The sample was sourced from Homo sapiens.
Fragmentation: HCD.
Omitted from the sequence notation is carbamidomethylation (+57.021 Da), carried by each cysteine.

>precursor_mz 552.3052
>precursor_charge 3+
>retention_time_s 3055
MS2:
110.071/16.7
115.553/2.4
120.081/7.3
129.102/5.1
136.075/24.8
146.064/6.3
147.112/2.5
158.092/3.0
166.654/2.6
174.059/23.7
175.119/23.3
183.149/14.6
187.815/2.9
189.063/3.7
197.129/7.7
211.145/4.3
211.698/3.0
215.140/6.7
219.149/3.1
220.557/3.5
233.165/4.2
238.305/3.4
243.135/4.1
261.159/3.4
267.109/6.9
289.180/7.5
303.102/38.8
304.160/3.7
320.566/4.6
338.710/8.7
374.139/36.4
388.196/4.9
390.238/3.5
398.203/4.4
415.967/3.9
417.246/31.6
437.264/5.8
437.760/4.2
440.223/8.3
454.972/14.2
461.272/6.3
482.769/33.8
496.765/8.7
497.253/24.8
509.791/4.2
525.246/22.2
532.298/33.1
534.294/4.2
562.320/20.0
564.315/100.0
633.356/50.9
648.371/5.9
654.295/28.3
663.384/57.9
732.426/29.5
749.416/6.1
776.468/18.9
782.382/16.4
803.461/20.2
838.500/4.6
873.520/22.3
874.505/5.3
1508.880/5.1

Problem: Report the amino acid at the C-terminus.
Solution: It is arginine (R).

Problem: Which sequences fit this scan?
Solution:
1. (-17.03)-QLYHEKPLVFLER: 0.99

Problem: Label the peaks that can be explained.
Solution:
- immonium H, 110.071
- immonium F, 120.081
- immonium Y, 136.075
- y1-NH3+, 158.092
- y1+, 175.119
- internal PL-CO, 183.149
- a2+, 197.129
- internal PL, 211.145
- internal LE-CO, 215.140
- internal FL-CO, 233.165
- internal LE, 243.135
- internal FL, 261.159
- internal HE, 267.109
- y2+, 304.160
- y3+, 417.246
- y7++, 437.264
- b7++, 440.223
- b8++, 496.765
- a4+, 497.253
- b4+, 525.246
- y4+, 564.315
- b5+, 654.295
- y5+, 663.384
- y6+, 776.468
- b6+, 782.382
- y7+, 873.520

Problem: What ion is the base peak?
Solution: It is y4+ at m/z 564.315: the last 4 residues (FLER), charge 1+.

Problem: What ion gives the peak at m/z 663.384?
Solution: m/z 663.384 is y5+: the last 5 residues (VFLER), charge 1+.